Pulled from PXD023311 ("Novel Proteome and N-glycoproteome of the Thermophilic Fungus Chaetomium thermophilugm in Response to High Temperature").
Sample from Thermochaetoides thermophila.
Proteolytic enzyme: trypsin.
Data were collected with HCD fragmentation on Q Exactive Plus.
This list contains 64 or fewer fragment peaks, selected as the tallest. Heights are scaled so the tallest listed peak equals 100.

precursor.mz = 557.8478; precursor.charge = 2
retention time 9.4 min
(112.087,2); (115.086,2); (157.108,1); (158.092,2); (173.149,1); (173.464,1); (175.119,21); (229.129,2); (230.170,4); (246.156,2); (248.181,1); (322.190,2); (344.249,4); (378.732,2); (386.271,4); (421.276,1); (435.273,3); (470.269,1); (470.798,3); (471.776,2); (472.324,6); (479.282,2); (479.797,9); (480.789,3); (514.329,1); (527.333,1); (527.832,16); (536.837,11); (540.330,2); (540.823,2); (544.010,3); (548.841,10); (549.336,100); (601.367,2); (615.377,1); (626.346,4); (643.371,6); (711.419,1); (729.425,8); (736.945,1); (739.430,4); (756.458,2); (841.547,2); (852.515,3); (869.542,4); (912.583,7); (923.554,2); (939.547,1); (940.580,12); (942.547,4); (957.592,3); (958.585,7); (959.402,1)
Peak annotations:
- 175.119: y_1 +R
- 246.156: y_2 +A
- 472.324: y_4 +LL
- 601.367: y_5 +E
- 729.425: y_6 +Q
- 386.271: b_1 +[TMT6plex]-R
- 514.329: b_2 +Q
- 643.371: b_3 +E
- 756.458: b_4 +L
- 378.732: b_4++
- 869.542: b_5 +L
- 435.273: b_5++
- 940.580: b_6 +A
- 157.108: y_1-H2O
- 158.092: y_1-NH3
- 229.129: y_2-NH3
- 711.419: y_6-H2O
- 626.346: b_3-NH3
- 739.430: b_4-NH3
- 852.515: b_5-NH3
- 923.554: b_6-NH3
- 615.377: a_3
- 841.547: a_5
- 912.583: a_6
- 548.841: parent-H2O++
- 549.336: parent-NH3++
- 112.087: imm(R-NH3)
- 230.170: cleaved tag
Candidate: [TMT6plex]-RQELLAR, 99%
Monoisotopic mass: 1113.6821 Da
Precursor mass error: -1.0 ppm
Order taken from the database: none